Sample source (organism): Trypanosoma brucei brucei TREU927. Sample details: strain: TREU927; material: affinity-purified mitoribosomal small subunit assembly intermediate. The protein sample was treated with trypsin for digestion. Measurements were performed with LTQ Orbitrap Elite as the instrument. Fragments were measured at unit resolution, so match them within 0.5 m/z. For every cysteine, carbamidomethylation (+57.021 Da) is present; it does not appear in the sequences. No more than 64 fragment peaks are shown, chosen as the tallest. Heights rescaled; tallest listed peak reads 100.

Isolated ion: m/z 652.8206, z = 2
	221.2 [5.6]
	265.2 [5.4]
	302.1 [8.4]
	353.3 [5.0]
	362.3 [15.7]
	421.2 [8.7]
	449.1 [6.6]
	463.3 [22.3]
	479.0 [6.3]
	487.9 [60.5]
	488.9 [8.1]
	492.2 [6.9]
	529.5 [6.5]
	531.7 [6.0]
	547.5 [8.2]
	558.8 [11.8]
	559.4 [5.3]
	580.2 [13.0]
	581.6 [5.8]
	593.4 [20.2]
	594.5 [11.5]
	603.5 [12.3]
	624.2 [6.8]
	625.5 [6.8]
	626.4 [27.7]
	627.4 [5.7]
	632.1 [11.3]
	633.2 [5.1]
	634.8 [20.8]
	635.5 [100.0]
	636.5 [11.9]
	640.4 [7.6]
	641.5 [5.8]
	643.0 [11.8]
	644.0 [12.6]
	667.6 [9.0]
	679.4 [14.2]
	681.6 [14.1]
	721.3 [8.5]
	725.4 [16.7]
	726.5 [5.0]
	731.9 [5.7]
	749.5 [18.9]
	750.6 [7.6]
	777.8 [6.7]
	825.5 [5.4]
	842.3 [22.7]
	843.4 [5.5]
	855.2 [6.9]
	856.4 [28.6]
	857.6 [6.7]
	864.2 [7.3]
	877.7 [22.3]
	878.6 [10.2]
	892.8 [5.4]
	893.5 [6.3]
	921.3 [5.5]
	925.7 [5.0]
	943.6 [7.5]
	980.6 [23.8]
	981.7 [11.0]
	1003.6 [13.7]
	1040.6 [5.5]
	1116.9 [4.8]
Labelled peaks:
y_3: 362.3
y_4: 463.3
y_5: 626.4
y_6: 725.4
y_7: 856.4
y_8: 1003.6
y_9 2+: 558.8
b_3: 302.1
b_5: 580.2
b_6: 679.4
b_7: 842.3
b_8: 943.6
a_4: 421.2
precursor-H2O 2+: 644.0
y_5 13C: 627.4
y_6 13C: 726.5
b_7 13C: 843.4
y_7 13C: 857.6
Rank 1: GMLFMVYTSQK
Conf.: near certain
Modified residues: none
Molecular formula: C59H93N13O16S2
Bond coverage: 7 of 10
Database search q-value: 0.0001
Measured neutral mass: 1303.627 Da
Order not fixed by the main ion series: G1-M2, S9-K11